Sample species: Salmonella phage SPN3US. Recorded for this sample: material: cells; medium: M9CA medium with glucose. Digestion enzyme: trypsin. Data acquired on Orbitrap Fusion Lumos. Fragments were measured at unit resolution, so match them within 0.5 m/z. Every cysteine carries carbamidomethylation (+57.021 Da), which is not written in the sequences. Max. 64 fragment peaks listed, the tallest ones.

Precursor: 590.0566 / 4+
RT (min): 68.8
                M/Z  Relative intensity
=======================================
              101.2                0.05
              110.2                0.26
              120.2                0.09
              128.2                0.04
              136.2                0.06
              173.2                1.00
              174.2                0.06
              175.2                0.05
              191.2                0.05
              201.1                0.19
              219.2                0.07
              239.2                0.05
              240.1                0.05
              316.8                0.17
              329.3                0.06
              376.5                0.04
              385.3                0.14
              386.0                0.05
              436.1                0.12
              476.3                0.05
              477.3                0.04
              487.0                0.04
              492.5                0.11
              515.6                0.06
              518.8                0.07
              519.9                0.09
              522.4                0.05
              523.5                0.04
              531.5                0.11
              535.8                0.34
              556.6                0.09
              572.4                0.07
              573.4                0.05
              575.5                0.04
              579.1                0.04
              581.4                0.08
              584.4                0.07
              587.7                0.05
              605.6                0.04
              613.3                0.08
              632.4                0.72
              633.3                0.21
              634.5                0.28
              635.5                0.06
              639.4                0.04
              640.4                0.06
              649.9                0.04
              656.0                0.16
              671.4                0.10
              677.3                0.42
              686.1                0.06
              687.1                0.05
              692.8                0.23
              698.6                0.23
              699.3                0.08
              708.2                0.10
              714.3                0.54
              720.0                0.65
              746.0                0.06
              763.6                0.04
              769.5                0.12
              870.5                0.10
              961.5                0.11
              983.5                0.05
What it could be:
* SIQQSM(+15.99)LRDDAILTHPVFNR, very strong, 99%
Elemental formula: C101H165N31O32S; Precursor error: +0.6 ppm; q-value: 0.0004; Order not shown by the fragments: S1-I2, S5-M6, L7-R8, A11-I12, P16-V17, F18-R20
Peaks accounted for:
m/z 110.2: immonium H
m/z 120.2: immonium F
m/z 173.2: a2
m/z 201.1: b2
m/z 316.8: y5²⁺
m/z 329.3: b3
m/z 385.3: y6²⁺
m/z 436.1: y3 or y7²⁺
m/z 492.5: y8²⁺
m/z 556.6: y14³⁺
m/z 584.4: y10²⁺
m/z 632.4: y5
m/z 633.3: y5 M+1
m/z 634.5: y16³⁺
m/z 677.3: y17³⁺
m/z 699.3: y12²⁺
m/z 720.0: y18³⁺
m/z 769.5: y6
m/z 870.5: y7
m/z 961.5: b17²⁺
m/z 983.5: y8